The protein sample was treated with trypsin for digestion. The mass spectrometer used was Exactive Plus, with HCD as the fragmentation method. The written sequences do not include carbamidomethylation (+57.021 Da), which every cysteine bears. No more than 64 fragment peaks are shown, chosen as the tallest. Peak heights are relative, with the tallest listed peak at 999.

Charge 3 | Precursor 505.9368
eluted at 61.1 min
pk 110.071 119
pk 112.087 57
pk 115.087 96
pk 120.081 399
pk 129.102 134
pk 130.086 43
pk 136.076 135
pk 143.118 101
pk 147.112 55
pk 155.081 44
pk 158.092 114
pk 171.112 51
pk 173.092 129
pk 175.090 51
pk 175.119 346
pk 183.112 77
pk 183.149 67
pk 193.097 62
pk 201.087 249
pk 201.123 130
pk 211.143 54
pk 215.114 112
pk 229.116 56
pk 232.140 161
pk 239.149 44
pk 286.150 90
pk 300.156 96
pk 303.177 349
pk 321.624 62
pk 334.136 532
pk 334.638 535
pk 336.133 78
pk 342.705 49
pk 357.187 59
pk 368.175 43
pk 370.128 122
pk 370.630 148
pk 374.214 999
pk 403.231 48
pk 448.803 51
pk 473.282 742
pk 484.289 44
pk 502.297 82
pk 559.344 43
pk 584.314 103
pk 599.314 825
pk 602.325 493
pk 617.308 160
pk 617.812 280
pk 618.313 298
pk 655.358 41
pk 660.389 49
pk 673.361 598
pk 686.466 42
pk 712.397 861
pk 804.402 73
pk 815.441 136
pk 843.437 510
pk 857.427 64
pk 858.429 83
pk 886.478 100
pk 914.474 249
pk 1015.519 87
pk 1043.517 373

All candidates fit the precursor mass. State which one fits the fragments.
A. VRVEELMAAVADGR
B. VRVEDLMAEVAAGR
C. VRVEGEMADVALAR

The answer is B. The b and y ion matches total 3 for A, 14 for B and 2 for C.

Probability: 99%
Fragment ions: 112.087 = imm R-NH3, 120.081 = b2-NH3++, 143.118 = VA-CO internal, 158.092 = y1-NH3+, 171.112 = VA internal, 173.092 = AE-CO internal, 175.119 = y1+, 201.087 = AE internal, 201.123 = VE-CO internal, 215.114 = y2-NH3+, 229.116 = VE internal, 232.140 = y2+, 239.149 = b2-NH3+, 286.150 = y3-NH3+, 300.156 = AEV internal, 303.177 = y3+, 357.187 = y4-NH3+, 374.214 = y4+, 473.282 = y5+, 484.289 = b4+, 584.314 = y6-H2O+, 599.314 = b5+, 602.325 = y6+, 673.361 = y7+, 712.397 = b6+, 804.402 = y8+, 815.441 = a7+, 843.437 = b7+, 886.478 = a8+, 914.474 = b8+, 1015.519 = a9+, 1043.517 = b9+